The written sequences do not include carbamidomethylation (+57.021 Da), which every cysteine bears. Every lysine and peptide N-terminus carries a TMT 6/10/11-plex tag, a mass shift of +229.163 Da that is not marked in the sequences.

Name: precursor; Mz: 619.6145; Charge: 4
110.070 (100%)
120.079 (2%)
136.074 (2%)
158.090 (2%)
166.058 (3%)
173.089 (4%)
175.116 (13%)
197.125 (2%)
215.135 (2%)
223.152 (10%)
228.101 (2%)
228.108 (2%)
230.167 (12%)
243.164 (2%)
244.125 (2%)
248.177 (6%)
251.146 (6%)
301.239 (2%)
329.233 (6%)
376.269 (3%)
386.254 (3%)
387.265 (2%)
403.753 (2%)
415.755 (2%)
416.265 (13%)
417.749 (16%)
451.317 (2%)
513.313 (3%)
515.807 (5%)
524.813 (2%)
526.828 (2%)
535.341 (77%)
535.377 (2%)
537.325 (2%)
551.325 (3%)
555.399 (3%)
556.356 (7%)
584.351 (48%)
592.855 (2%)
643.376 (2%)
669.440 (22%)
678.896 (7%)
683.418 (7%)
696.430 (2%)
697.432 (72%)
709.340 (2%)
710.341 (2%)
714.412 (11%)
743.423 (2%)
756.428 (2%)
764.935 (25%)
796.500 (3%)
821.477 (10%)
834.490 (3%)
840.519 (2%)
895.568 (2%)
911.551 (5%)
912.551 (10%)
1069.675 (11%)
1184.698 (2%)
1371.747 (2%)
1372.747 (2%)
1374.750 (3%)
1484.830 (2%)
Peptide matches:
1. VSPAIHITAATDPKVEIVR 0.99
PTMs: only the fixed ones
Elemental formula: C106[13C]8H193N27[15N]2O31
Explained intensity: 88%
Cleavages seen: 14 of 18
Source protein: Protein bassoon (Bsn, O88737)
Residues: 2693-2711
Taxon: Mus musculus
Fragment matches: {"110.070": "imm H", "158.090": "y1-NH3+", "173.089": "internal TA", "175.116": "y1+", "197.125": "internal IT-H2O", "215.135": "internal IT", "223.152": "internal IH-CO", "230.167": "tag ion", "244.125": "internal TAA", "251.146": "internal IH", "301.239": "a1+", "329.233": "b1+", "387.265": "y3+", "416.265": "b2+", "417.749": "b6++", "513.313": "b3+", "515.807": "b8-H2O++", "524.813": "b8++", "526.828": "y7-NH3++", "535.341": "y7++", "551.325": "b9-H2O++", "556.356": "a4+", "584.351": "b4+", "592.855": "y8++", "643.376": "y9++", "669.440": "a5+", "678.896": "y10++", "683.418": "internal PKVE", "697.432": "b5+", "714.412": "y11++", "756.428": "y12-NH3++", "764.935": "y12++", "796.500": "internal PKVEI", "821.477": "y13++", "834.490": "b6+", "895.568": "internal PKVEIV", "1069.675": "y7+", "1184.698": "y8+"}

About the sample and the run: Sample source (organism): Mus musculus. The sample: run type: fraction series; material: striatum; mixed conditions: vehicle + L-dopa and sitagliptin + L-dopa; fraction: fraction 03. The protein sample was treated with trypsin for digestion. Acquisition details: instrument Orbitrap Exploris 240, fragmentation HCD.